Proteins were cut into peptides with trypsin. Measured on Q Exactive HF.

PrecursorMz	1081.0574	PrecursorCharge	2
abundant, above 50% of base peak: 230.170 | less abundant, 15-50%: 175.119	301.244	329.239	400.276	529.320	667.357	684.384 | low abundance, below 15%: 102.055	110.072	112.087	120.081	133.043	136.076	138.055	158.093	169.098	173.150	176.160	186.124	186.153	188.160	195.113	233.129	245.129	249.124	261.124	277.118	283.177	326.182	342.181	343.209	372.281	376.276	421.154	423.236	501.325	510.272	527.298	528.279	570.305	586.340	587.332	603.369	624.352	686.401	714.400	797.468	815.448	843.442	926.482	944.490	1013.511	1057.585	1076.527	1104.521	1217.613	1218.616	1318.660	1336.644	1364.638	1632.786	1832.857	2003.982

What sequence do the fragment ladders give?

With m/z 1081.0574 and charge 2+, the precursor has a neutral mass of 2160.100 Da.

Reading the y ions from the C-terminus, with water plus a proton (19.018) as the start:
y1 175.119: +156.101 = R
y3 343.209: +168.090 = a gap that could be A + P
y5 587.332: +244.123 = a gap that could be F + P, or L/I + M
y6 684.384: +97.052 = P
y7 797.468: +113.084 = L/I
y9 1057.585: +260.117 = a gap that could be L/I + M(+15.99), or P + Y
y10 1217.613: +160.028 = C(+57.02)
y11 1318.660: +101.047 = T
y 1632.786: +314.126 = a gap that could be Q + W
y 1832.857: +200.071 = a gap that could be A + E
Subtracting the last y ion from MH+: 328.25 = V with the terminal +229.16

b series, N-terminal residue first, counted from a proton (1.007):
b1 329.239: +328.232 = V with the terminal +229.16
b2 400.276: +71.037 = A
b3 529.320: +129.044 = E
b4 586.340: +57.020 = G
b5 714.400: +128.060 = Q
b6 843.442: +129.042 = E
b7 944.490: +101.048 = T
b8 1104.521: +160.031 = C(+57.02)
b10 1364.638: +260.117 = a gap that could be L/I + M(+15.99), or P + Y

That gives [TMT6plex]-VAEGQETC[Carbamidomethyl]<gap 260.117>LP<gap 244.123><gap 168.090>R; these steps do not settle the rest. Leu and Ile weigh the same, so both are written L.

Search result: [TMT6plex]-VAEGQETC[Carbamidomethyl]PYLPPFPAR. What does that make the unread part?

260.117: PY, 260.116 by calculation
244.123: PF, 244.121 by calculation
168.090: PA, 168.090 by calculation
Its calculated mass is 2160.088 Da, and the precursor gives 2160.100.

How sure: 99%
Assignments: 102.055: imm. E, 112.087: imm. R-NH3, 120.081: imm. F, 133.043: imm. C(cam), 136.076: imm. Y, 158.093: y1-NH3, 169.098: internal PA, 175.119: y1, 195.113: internal PP, 230.170: tag ion, 233.129: internal PY-CO, 245.129: internal PF, 261.124: internal PY, 301.244: a1, 326.182: y3-NH3, 329.239: b1, 342.181: internal PPF, 343.209: y3, 372.281: a2, 400.276: b2, 421.154: internal C[Carbamidomethyl]PY, 501.325: a3, 510.272: internal PPFPA, 529.320: b3, 570.305: y5-NH3, 586.340: b4, 587.332: y5, 667.357: y6-NH3, 684.384: y6, 686.401: a5, 714.400: b5, 797.468: y7, 815.448: a6, 843.442: b6, 926.482: b7-H2O, 944.490: b7, 1057.585: y9, 1076.527: a8, 1104.521: b8, 1217.613: y10, 1218.616: y10 13C, 1318.660: y11, 1336.644: a10, 1364.638: b10, 1632.786: y14, 1832.857: y16